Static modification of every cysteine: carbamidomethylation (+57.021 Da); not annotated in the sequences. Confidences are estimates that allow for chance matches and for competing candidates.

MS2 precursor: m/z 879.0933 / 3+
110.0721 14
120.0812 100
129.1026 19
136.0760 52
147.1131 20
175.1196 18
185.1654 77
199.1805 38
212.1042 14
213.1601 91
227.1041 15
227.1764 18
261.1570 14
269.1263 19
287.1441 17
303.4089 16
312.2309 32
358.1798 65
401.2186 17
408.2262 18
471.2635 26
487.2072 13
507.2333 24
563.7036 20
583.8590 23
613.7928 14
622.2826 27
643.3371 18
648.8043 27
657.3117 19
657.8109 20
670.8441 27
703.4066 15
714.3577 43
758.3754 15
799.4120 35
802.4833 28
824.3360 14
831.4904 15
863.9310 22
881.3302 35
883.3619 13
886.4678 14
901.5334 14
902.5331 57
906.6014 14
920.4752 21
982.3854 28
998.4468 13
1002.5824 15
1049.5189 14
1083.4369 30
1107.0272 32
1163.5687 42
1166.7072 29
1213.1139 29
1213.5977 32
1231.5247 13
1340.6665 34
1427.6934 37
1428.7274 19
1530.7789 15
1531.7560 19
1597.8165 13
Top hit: PECWDGEHDIETPYGLLHVVIR
Confidence: 60%
Ion assignments:
110.0721 14 imm(H)
120.0812 100 n/a
129.1026 19 n/a
136.0760 52 imm(Y)
147.1131 20 n/a
175.1196 18 y1
185.1654 77 n/a
199.1805 38 n/a
212.1042 14 n/a
213.1601 91 n/a
227.1041 15 b2
227.1764 18 n/a
261.1570 14 n/a
269.1263 19 n/a
287.1441 17 n/a
303.4089 16 n/a
312.2309 32 n/a
358.1798 65 n/a
401.2186 17 n/a
408.2262 18 n/a
471.2635 26 n/a
487.2072 13 n/a
507.2333 24 n/a
563.7036 20 b9++
583.8590 23 y10++
613.7928 14 n/a
622.2826 27 n/a
643.3371 18 n/a
648.8043 27 n/a
657.3117 19 n/a
657.8109 20 n/a
670.8441 27 n/a
703.4066 15 n/a
714.3577 43 n/a
758.3754 15 n/a
799.4120 35 n/a
802.4833 28 n/a
824.3360 14 n/a
831.4904 15 n/a
863.9310 22 n/a
881.3302 35 n/a
883.3619 13 n/a
886.4678 14 n/a
901.5334 14 n/a
902.5331 57 n/a
906.6014 14 y8
920.4752 21 n/a
982.3854 28 n/a
998.4468 13 n/a
1002.5824 15 n/a
1049.5189 14 n/a
1083.4369 30 n/a
1107.0272 32 n/a
1163.5687 42 n/a
1166.7072 29 y10
1213.1139 29 n/a
1213.5977 32 n/a
1231.5247 13 n/a
1340.6665 34 n/a
1427.6934 37 n/a
1428.7274 19 n/a
1530.7789 15 n/a
1531.7560 19 n/a
1597.8165 13 n/a
Likely co-fragmented peptide: LVVLDEELEGISPDELKDELPER (3+, m/z 879.79): b2 213.1601, b3 312.2309, y3 401.2186, y6 758.3754, y7 886.4678, y14 1597.8165

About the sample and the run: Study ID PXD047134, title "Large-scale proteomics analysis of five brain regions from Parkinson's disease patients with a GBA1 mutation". The specimen is from Homo sapiens. Conditions of this sample: material: brain tissue; clinical group: idiopathic Parkinson's disease. The protease used was trypsin. Instrument: Q Exactive HF; fragmentation: HCD.